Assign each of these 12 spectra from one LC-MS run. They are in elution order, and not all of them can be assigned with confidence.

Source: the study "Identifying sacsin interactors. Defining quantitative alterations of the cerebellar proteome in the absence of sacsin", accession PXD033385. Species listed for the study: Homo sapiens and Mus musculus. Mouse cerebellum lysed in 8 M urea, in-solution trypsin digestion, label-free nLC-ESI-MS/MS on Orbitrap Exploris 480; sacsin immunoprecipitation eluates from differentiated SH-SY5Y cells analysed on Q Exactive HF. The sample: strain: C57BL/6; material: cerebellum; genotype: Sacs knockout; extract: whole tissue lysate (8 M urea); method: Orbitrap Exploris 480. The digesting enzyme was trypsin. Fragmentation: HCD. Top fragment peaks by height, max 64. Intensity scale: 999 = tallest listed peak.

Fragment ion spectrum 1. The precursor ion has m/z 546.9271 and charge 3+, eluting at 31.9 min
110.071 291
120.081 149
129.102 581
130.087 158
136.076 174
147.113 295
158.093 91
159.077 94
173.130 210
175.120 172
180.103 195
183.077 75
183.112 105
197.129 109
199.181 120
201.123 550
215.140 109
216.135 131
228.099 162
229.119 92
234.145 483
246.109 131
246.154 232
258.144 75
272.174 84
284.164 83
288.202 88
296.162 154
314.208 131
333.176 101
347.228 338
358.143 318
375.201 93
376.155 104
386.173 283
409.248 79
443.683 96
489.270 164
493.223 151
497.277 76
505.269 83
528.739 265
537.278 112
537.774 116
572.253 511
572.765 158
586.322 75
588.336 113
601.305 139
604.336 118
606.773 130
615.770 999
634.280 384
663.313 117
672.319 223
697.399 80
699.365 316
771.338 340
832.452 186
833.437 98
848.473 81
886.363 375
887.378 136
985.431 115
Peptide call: [-18.0106]-EALLSSAVDHGSDEAR
Probability correct: 75%
Other contenders: none close
Marked peaks: 615.770 y12^2, 201.123 int LS, 572.253 y11^2, 634.280 y6, 886.363 y8, 771.338 y7, 110.071 immonium H, 386.173 y7^2, 528.739 y10^2, 246.154 y2, 672.319 y13^2, 173.130 int LS-CO, 175.120 y1, 228.099 int SSA-H2O, 296.162 b3, 493.223 y9^2, 246.109 int SSA, 314.208 int LLS, 606.773 y12-H2O^2, 663.313 y13-H2O^2, 985.431 y9, 183.112 int LS-H2O, 443.683 y8^2, 159.077 int SA, 375.201 y3, 158.093 y1-NH3, 409.248 b4, 258.144 int SAV, 183.077 b2

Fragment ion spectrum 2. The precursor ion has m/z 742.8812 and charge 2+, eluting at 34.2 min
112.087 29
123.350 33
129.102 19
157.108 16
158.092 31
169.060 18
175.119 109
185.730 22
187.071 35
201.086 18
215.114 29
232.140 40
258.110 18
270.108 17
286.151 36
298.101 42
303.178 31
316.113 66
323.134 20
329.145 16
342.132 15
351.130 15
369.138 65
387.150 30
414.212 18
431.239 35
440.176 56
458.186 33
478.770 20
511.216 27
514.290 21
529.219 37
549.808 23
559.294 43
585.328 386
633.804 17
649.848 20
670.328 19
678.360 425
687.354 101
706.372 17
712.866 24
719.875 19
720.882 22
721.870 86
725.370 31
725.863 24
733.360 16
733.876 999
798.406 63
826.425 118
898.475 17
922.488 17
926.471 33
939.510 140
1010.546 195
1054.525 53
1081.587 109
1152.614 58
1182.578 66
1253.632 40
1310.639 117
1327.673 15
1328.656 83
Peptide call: EGEAAALRQQQAGR
Probability correct: 99%
Other contenders: none close
Formula: C59H101N23O22
Theoretical neutral mass: 1483.7492 Da
Mass error: -0.9 ppm
Peptide ends: one end was not made by the enzyme
Residues whose order the peaks leave open: L7-R8
Marked peaks: 733.876 prec-H2O^2, 678.360 y13^2, 585.328 y11^2, 1010.546 y9-NH3, 939.510 y8-NH3, 826.425 y7-NH3, 1310.639 b13, 175.119 y1, 1081.587 y10-NH3, 687.354 y6, 1182.578 b11, 316.113 b3, 369.138 b4-H2O, 798.406 b8, 1152.614 y11-NH3, 440.176 b5-H2O, 1054.525 b10, 559.294 y5, 298.101 b3-H2O, 1253.632 b12, 232.140 y2, 529.219 b6, 286.151 y3-NH3, 431.239 y4, 187.071 b2, 926.471 b9, 458.186 b5, 303.178 y3, 158.092 y1-NH3, 387.150 b4, 112.087 immonium R-NH3, 215.114 y2-NH3, 511.216 b6-H2O, 549.808 y10^2, 514.290 y9^2, 478.770 y8^2, 649.848 y12^2, 670.328 y6-NH3, 201.086 int EA, 258.110 int GEA, 414.212 y4-NH3, 169.060 b2-H2O, 898.475 a9, 157.108 y1-H2O, 329.145 int GEAA

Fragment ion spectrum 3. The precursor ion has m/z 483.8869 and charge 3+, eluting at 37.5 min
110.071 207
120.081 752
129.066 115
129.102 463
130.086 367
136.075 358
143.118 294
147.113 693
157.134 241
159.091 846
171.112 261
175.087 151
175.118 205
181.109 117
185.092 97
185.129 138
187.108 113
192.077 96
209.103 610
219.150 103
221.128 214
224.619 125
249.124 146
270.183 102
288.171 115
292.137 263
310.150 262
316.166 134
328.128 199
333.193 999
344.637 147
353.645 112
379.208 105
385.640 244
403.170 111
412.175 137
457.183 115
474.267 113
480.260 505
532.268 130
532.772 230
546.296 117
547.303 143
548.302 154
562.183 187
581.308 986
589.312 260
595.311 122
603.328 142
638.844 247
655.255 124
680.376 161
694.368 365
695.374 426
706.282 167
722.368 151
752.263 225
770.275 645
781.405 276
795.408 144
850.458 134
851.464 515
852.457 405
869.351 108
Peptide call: AHTM[+15.9949]T[-18.0106]DDVTFWK
Probability correct: 65%
Other contenders: AHTM[+15.9949]TD[-18.0106]DVTFWK (20%)
Marked peaks (first sequence): 333.193 y2, 581.308 y4, 159.091 immonium W, 120.081 immonium F, 147.113 y1, 770.275 b7, 209.103 b2, 480.260 y3, 129.102 y1-H2O, 130.086 y1-NH3, 292.137 b3-H2O, 310.150 b3, 385.640 b7^2, 752.263 b7-H2O, 221.128 int TF-CO, 110.071 immonium H, 328.128 b6^2, 706.282 b7-CH4SO, 680.376 y5, 249.124 int TF, 795.408 y6, 316.166 y2-NH3, 655.255 b6, 181.109 a2, 457.183 b4, 869.351 b8

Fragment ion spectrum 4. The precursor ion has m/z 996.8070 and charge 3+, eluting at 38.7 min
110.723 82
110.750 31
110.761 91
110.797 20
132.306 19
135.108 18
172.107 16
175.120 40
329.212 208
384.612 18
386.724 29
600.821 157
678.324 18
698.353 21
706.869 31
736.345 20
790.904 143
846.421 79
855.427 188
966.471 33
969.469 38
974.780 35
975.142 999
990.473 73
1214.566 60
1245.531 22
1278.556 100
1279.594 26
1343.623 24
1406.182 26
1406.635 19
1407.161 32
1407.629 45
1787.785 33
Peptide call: RSSSAM[+15.9949]ASANLADEPAPDVEAEDGRLGVR at M+1
Probability correct: 90%
Other contenders: none close
Formula: C120H199N39O48S
Theoretical neutral mass: 2986.4050 Da
Residues whose order the peaks leave open: R1-D13, P15-A16, P17-D18, V19-E22, G24-V28
Marked peaks: 975.142 prec-CH4SO^3, 329.212 y6^2, 855.427 y16^2, 600.821 y11^2, 790.904 y15^2, 1278.556 b13, 846.421 y16-H2O^2, 990.473 prec-H2O^3, 1407.629 b14, 175.120 y1, 1787.785 b18, 1407.161 b28^2, 706.869 y13^2, 386.724 y7^2, 1343.623 b14-CH4SO, 698.353 y13-NH3^2

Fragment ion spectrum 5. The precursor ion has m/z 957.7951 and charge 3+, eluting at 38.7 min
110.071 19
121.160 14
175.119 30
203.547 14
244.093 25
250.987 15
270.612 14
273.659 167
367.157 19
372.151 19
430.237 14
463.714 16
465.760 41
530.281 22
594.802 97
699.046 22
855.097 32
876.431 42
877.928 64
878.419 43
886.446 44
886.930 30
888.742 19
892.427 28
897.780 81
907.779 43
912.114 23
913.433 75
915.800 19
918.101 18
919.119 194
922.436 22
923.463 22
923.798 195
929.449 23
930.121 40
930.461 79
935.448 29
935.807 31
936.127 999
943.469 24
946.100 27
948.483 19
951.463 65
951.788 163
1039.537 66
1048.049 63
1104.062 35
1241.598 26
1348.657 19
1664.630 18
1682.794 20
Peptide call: DQGAQM[+15.9949]EPLLPTRNDEEAVVDRGGTR at M+1
Probability correct: 90%
Other contenders: none close
Formula: C116H192N38O45S
Theoretical neutral mass: 2869.3624 Da
Residues whose order the peaks leave open: G3-A4, Q5-E7, P8-L10, P11-D15, V19-D21, R22-T25
Marked peaks: 936.127 prec-CH4SO^3, 919.119 y25^3, 273.659 y5^2, 951.788 prec-NH3^3, 594.802 y11^2, 1039.537 y19-NH3^2, 951.463 prec-H2O^3, 877.928 y16-NH3^2, 1048.049 y19^2, 886.446 y16^2, 876.431 y24^3, 465.760 y9^2, 1104.062 y20-NH3^2, 175.119 y1, 1241.598 y22-NH3^2, 244.093 b2, 530.281 y10^2, 1682.794 b15, 372.151 b4, 430.237 y8^2

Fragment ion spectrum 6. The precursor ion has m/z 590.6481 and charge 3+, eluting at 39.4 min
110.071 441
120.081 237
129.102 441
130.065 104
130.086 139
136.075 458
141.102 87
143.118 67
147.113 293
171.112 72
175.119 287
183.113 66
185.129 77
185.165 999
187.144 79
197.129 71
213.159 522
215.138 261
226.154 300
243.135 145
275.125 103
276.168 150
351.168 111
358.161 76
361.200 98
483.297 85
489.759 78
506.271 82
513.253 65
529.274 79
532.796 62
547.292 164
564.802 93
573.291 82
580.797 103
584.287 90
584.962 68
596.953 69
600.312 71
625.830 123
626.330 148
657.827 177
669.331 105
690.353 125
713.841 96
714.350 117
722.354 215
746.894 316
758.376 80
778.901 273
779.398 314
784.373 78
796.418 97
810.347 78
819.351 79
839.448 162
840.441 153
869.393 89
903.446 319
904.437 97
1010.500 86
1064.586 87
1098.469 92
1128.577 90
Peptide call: LVIEDAPKPC[+57.0215]VPVGM[+15.9949]K at M+1
Probability correct: 98%
Other contenders: none close
Formula: C78H133N19O23S2
Theoretical neutral mass: 1767.9263 Da
Residues whose order the peaks leave open: L1-V2, P7-K8, P9-V11, P12-V13, G14-M15
Marked peaks: 185.165 a2, 213.159 b2, 129.102 y1-H2O, 903.446 y8, 746.894 y14-CH4SO^2, 779.398 y14^2 13C, 147.113 y1, 778.901 y14^2, 722.354 y13^2, 657.827 y12^2, 547.292 y5, 839.448 y8-CH4SO, 626.330 y12-CH4SO^2 13C, 130.086 y1-NH3, 690.353 y13-CH4SO^2, 625.830 y12-CH4SO^2, 714.350 y13-NH3^2 13C, 351.168 y3, 713.841 y13-NH3^2, 564.802 y10^2, 1128.577 y10, 1064.586 y10-CH4SO, 358.161 int IED, 600.312 y11^2, 532.796 y10-CH4SO^2

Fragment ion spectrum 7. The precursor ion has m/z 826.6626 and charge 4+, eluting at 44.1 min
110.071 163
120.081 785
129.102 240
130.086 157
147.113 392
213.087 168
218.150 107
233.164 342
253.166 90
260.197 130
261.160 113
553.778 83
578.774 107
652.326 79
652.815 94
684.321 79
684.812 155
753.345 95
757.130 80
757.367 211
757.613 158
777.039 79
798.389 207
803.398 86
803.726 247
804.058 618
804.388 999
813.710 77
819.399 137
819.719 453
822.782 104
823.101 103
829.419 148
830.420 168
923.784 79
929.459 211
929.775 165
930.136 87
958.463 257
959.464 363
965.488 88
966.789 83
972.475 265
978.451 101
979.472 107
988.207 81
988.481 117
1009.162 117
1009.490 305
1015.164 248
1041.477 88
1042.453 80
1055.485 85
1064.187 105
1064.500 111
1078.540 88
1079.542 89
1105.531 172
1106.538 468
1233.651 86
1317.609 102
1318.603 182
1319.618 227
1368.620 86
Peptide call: LFQEC[+57.0215]C[+57.0215]PHSTDRVVLIGGKPDRVVEC[+47.9847]IK
Probability correct: 35%
Other contenders: none close
Marked peaks: 804.388 b21^3 13C, 120.081 immonium F, 804.058 b21^3, 1106.538 y9, 147.113 y1, 233.164 a2, 1009.490 y8, 972.475 y25^3, 1015.164 y26^3, 129.102 y1-H2O, 929.459 y24^3, 798.389 y27^4, 110.071 immonium H, 130.086 y1-NH3, 260.197 y2, 261.160 b2, 1064.187 y27^3, 822.782 y22^3, 1233.651 y22^2, 553.778 y9^2

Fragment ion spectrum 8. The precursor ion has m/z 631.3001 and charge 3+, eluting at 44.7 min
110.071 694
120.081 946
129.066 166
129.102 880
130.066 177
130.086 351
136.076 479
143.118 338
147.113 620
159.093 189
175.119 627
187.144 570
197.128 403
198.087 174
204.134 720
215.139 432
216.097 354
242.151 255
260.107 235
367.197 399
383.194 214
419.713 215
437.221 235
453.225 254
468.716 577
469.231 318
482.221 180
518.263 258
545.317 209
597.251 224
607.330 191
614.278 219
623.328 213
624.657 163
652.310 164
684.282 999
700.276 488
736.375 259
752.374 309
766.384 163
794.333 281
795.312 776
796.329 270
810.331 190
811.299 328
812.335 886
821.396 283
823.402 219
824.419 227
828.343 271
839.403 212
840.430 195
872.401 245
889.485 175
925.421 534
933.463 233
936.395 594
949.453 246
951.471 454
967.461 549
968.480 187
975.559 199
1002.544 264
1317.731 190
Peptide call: W[+15.9949]LHGLESQIQSDDYGK
Probability correct: 55%
Other contenders: WLH[+15.9949]GLESQIQSDDYGK (15%)
Marked peaks (first sequence): 684.282 y6, 812.335 y7, 129.102 y1-H2O, 795.312 y7-NH3, 204.134 y2, 110.071 immonium H, 147.113 y1, 967.461 b8, 925.421 y8, 136.076 immonium Y, 367.197 y3, 216.097 int SQ, 130.086 y1-NH3, 752.374 b6, 821.396 b7-H2O, 794.333 y7-H2O, 242.151 int QI, 453.225 b3, 949.453 b8-H2O, 597.251 y5, 623.328 b5, 839.403 b7, 159.093 immonium W, 482.221 y4, 198.087 int SQ-H2O

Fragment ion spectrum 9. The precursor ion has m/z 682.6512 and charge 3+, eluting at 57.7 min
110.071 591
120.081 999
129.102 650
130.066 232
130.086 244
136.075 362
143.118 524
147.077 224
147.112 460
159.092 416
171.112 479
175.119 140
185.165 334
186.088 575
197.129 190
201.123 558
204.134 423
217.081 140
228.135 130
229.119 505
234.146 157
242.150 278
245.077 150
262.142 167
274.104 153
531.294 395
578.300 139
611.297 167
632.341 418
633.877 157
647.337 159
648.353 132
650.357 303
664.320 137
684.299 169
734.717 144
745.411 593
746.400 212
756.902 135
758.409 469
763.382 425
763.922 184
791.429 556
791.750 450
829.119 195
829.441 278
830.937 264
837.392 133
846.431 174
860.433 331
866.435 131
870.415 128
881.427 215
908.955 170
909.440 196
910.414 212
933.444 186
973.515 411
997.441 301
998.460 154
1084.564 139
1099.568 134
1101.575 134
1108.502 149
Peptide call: GLENMGVAFQSM[+15.9949]MTGGNVGK at M+2
Probability correct: 85%
Other contenders: none close
Formula: C84H138N24O29S3
Theoretical neutral mass: 2042.9224 Da
Residues whose order the peaks leave open: G1-L2, E3-Q10, G15-V18
Marked peaks: 120.081 immonium F, 129.102 y1-H2O, 143.118 a2, 171.112 b2, 147.112 y1, 763.382 y8, 204.134 y2, 632.341 y7, 531.294 y6, 997.441 y10, 130.086 y1-NH3, 910.414 y9, 933.444 y10-CH4SO, 684.299 b7-NH3, 228.135 int GVA

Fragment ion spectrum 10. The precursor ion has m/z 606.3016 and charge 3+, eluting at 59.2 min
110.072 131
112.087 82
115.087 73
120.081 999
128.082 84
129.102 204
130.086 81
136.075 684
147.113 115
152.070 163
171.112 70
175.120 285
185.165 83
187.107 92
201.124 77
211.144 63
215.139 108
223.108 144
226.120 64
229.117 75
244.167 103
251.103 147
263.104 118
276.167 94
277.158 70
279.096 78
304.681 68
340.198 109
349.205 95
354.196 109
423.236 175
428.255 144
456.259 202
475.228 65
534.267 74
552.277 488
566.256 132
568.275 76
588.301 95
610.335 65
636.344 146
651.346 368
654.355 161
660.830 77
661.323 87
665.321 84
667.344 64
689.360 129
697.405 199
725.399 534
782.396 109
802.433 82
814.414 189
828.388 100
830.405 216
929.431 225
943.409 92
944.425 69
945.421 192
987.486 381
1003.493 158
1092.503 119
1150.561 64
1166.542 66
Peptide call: no reliable match

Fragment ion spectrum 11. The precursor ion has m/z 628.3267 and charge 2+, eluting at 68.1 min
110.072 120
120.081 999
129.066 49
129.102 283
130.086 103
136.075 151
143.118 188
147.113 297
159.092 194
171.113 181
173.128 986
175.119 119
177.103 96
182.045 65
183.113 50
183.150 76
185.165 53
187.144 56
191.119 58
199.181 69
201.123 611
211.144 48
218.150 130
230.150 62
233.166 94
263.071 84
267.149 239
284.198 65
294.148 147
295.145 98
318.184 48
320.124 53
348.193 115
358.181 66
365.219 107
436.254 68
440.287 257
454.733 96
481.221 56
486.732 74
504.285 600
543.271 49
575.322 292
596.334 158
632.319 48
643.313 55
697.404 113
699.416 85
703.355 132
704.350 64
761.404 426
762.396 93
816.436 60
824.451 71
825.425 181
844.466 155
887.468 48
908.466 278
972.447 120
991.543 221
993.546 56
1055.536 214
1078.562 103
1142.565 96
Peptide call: LGLM[+31.9898]EMIAFAK
Probability correct: 60%
Other contenders: LGLMEM[+31.9898]IAFAK (30%)
Marked peaks (first sequence): 120.081 immonium F, 201.123 y2-NH3, 147.113 y1, 129.102 y1-H2O, 143.118 a2, 171.113 b2, 218.150 y2, 972.447 y8, 348.193 y3-NH3, 365.219 y3, 130.086 y1-NH3, 1142.565 y10, 486.732 y8^2, 436.254 y4, 284.198 b3, 543.271 y9^2
Probably co-isolated: TVFFWAPIM[+15.9949]K (2+), giving 294.148 y2, 504.285 y4, 575.322 y5, 761.404 y6, 908.466 y7, 1055.536 y8

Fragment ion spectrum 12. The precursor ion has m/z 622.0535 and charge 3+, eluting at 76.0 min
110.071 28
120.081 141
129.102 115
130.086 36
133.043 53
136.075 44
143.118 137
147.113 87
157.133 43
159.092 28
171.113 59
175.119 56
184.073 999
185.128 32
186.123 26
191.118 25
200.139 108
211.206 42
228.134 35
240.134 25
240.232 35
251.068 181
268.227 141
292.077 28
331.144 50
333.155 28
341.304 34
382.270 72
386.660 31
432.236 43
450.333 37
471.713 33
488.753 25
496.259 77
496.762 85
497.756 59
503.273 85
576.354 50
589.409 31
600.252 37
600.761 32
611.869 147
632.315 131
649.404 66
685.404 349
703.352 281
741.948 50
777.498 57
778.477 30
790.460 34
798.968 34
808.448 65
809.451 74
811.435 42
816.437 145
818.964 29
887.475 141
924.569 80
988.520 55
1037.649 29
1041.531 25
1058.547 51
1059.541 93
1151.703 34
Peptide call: [+210.1984]-GNIFANLFKGLFGKK
Probability correct: 85%
Other contenders: none close
Formula: C94H150N20O19
Theoretical neutral mass: 1863.1386 Da
Mass error: +0.0 ppm
Residues whose order the peaks leave open: G10-K14
Marked peaks: 685.404 y12^2, 611.869 y11^2, 120.081 immonium F, 268.227 b1, 129.102 y1-H2O, 147.113 y1, 924.569 y8, 382.270 b2, 649.404 y6, 777.498 y7, 576.354 y10^2, 741.948 y13^2, 130.086 y1-NH3, 240.232 a1, 790.460 y14-NH3^2, 1151.703 y10, 798.968 y14^2, 1037.649 y9, 333.155 int FAN